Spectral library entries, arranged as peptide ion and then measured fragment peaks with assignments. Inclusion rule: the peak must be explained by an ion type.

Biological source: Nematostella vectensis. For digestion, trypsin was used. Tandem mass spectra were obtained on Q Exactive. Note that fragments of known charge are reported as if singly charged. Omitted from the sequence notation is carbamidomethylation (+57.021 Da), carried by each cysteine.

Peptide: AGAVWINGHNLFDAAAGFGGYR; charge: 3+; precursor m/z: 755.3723
159.092/23 (imm. W)
175.119/18 (y1)
200.103/43 (b3)
271.176/32 (a4)
299.171/25 (b4)
452.226/23 (y4)
485.251/16 (b5)
599.291/19 (y5)
656.315/100 (y6)
727.352/84 (y7)
798.389/54 (y8)
869.425/38 (y9)
984.455/59 (y10)
1131.530/24 (y11)
1358.656/18 (y13)
1779.855/23 (y17)
1965.936/41 (y18)
Certainty: 99%